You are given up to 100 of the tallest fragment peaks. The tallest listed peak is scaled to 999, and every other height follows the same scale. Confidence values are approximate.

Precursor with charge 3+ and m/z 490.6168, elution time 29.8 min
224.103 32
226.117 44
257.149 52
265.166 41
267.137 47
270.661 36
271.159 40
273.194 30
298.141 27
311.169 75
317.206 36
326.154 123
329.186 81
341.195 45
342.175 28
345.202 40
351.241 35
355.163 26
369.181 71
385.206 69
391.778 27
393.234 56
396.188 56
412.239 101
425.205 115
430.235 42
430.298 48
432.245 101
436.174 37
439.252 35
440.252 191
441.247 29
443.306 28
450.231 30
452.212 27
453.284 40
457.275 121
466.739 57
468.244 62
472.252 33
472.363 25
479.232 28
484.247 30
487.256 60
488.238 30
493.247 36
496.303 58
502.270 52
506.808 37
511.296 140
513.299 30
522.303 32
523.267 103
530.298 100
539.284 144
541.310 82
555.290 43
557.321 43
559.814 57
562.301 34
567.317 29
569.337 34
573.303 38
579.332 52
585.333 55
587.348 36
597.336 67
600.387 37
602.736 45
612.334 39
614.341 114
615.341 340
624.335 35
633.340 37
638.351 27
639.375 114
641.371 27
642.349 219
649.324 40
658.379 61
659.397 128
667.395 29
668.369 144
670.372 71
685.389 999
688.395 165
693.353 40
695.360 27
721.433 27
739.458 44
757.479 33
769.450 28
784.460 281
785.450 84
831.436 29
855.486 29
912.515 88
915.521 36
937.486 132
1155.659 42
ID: KTNLTGAVAS(-h2o)IDVAK - 85%; alternatively something unlisted - 15%
Chemical formula: C64H112N18O21
Precursor mass error: +2.5 ppm
Matched intensity: 41%
Bonds covered: 7 of 14
Neutral mass: 1468.829 Da
Stretches of unproven order: K1-L4, S10-I11, D12-K15
Interpreted peaks:
b5-18^2	270.661
S(-h2o)ID internal	298.141
AVAS(-h2o) internal	311.169
b8^2	393.234
y4	432.245
b4-17	440.252
b4	457.275
b11-17^2	511.296
a6	587.348
b6-18	597.336
y13-17^2	612.334
y6	614.341
b6	615.341
b7-18	668.369
y7	685.389
y8	784.460
b8	785.450
y9	855.486
y10	912.515

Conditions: Source organism: Flavobacterium johnsoniae. Outer membrane fractions of Flavobacterium johnsoniae wild type and lolA1 or lolB1 deletion strains grown in rich CYE medium were compared by label-free proteomics. The aim was to see which outer membrane proteins and lipoproteins, especially gliding and Type IX secretion components, depend on LolA1 and LolB1. Digestion protease: trypsin. Recorded on timsTOF Pro.